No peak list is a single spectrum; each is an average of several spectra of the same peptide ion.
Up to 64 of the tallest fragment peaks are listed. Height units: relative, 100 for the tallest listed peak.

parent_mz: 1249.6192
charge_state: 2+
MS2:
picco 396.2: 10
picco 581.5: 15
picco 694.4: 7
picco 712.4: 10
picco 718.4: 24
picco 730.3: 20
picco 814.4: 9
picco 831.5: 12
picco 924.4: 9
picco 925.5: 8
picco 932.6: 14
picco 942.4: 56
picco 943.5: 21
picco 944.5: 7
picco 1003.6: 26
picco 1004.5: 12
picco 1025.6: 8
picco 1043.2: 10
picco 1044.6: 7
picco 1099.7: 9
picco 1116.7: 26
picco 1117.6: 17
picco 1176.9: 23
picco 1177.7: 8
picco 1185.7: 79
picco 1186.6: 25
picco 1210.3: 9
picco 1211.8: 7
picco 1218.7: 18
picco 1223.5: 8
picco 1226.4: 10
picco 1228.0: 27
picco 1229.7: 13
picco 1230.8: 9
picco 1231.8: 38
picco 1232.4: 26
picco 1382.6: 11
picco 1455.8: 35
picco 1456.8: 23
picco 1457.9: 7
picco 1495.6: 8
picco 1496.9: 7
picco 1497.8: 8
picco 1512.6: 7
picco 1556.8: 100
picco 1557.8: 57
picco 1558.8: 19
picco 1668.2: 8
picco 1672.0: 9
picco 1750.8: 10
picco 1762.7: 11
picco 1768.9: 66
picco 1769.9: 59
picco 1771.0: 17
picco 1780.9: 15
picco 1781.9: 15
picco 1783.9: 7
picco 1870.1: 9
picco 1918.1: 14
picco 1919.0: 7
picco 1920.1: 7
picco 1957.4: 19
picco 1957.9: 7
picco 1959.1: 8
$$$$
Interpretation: KHFESTPDTPEIIATIHGEGYR (confidence 99%)
Modifications: none
Molecular formula: C111H168N30O36
Matched intensity: 70%
Bond coverage: 13 of 21
Species: Escherichia coli
Fragment assignments: {"b3-NH3": 396.2, "y5": 581.5, "b6-H2O": 712.4, "y6": 718.4, "b6": 730.3, "y7-NH3": 814.4, "y7": 831.5, "b8-H2O": 924.4, "y8": 932.6, "b8": 942.4, "b8+i": 943.5, "y9": 1003.6, "y9+i": 1004.5, "b9-H2O": 1025.6, "y10-NH3": 1099.7, "y10": 1116.7, "y10+i": 1117.6, "y21(2+)": 1185.7, "y11-H2O": 1211.8, "y11": 1229.7, "y11+i": 1230.8, "b12": 1382.6, "y13": 1455.8, "y13+i": 1456.8, "b13": 1495.6, "y14": 1556.8, "y14+i": 1557.8, "y15": 1672.0, "y16": 1768.9, "y16+i": 1769.9, "b16": 1780.9, "b16+i": 1781.9, "y17": 1870.1, "b17": 1918.1, "b17+i": 1919.0, "b18-NH3": 1957.9, "b18-NH3+i": 1959.1}

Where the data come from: Derived from Escherichia coli. Fragmentation was done with CID. Expect fragment mass errors of up to 0.5 m/z.